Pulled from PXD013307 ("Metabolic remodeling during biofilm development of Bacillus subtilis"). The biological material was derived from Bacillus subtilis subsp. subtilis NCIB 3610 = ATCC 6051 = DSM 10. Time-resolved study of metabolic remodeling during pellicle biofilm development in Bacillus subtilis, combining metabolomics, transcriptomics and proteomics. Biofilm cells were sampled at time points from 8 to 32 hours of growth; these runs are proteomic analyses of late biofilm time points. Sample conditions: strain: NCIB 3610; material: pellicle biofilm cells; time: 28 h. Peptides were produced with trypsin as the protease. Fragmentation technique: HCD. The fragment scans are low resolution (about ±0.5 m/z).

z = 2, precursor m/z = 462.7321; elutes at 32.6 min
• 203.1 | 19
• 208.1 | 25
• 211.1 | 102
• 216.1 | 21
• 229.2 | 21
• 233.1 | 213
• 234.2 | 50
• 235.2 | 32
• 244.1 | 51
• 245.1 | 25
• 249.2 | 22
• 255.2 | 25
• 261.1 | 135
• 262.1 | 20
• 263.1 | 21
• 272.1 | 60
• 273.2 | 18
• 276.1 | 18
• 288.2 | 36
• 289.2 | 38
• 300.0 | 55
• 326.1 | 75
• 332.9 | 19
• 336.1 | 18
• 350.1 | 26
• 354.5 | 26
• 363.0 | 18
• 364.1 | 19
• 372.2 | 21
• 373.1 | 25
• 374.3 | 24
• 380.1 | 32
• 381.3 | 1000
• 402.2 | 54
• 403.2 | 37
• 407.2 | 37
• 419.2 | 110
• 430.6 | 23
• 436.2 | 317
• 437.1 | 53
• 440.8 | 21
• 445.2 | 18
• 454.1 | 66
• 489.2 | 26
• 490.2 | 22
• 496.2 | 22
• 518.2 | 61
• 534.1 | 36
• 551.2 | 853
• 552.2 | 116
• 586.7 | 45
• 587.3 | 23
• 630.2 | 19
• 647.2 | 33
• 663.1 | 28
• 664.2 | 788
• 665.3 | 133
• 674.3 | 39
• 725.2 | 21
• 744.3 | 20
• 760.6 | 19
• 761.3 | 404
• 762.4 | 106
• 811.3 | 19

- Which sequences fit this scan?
  YPIDFNR
Estimated confidence: confident

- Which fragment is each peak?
  381.3: y6^2, 551.2: y4, 664.2: y5, 761.3: y6, 436.2: y3, 233.1: a2, 261.1: b2, 665.3: y5 isotope, 552.2: y4 isotope, 419.2: y3-17, 762.4: y6 isotope, 272.1: y2-17, 437.1: y3 isotope, 289.2: y2, 647.2: y5-17, 489.2: b4, 744.3: y6-17

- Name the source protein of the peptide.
  Uncharacterized protein YphF (yphF, P39911), residues 71 to 77.

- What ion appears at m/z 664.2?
  m/z 664.2 is identified as y5, representing the last 5 residues (IDFNR), charge 1+.